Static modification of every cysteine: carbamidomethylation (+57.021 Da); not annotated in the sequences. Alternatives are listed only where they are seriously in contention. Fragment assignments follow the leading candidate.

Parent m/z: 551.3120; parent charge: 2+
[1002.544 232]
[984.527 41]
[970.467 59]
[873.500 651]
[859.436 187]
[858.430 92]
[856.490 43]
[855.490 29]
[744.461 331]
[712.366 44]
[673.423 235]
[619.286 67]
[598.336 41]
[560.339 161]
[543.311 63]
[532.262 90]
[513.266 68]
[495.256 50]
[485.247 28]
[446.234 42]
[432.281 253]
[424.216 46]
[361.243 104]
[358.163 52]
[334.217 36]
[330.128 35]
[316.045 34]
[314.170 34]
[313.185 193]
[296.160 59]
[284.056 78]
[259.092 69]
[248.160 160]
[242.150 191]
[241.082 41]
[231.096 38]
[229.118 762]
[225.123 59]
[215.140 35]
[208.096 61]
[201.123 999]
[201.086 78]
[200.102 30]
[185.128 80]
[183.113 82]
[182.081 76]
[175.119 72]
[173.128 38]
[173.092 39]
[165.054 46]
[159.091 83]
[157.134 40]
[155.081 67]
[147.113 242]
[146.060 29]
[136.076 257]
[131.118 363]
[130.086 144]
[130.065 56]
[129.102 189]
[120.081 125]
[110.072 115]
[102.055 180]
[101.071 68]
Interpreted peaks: 147.11: y1 +K; 248.16: y2 +T; 361.24: y3 +L; 432.28: y4 +A; 560.34: y5 +Q; 673.42: y6 +L; 744.46: y7 +A; 873.50: y8 +E; 1002.54: y9 +E; 229.12: b2 +VE; 358.16: b3 +E; 129.10: y1-H2O; 130.09: y1-NH3; 543.31: y5-NH3; 855.49: y8-H2O; 984.53: y9-H2O; 201.12: a2; 157.13: internal-AL-CO; 173.09: internal-EA-CO; 185.13: internal-AL; 200.10: internal-QA; 201.09: internal-EA; 215.14: internal-LT; 231.10: internal-EE-CO; 241.08: internal-EE-H2O; 242.15: internal-LQ; 259.09: internal-EE; 296.16: internal-EAL-H2O; 313.19: internal-ALQ; 314.17: internal-EAL; 330.13: internal-EEA; 101.07: imm(Q); 102.06: imm(E)
Peptide: VEEALQALTK (0.99)
Modified residues: none
Theoretical neutral mass: 1100.6077 Da
Matched intensity: 70%
Protein's organism: Danio rerio
Neutral mass: 1100.609 Da
Stretches of unproven order: none

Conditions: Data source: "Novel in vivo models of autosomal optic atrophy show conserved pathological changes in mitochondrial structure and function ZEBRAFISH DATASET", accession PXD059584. Material from Danio rerio was analysed. The sample: material: larval heads. Proteolytic enzyme: trypsin. Instrument = Q Exactive. Multiply charged fragments may be listed at their singly charged m/z, since the data were charge-deconvoluted.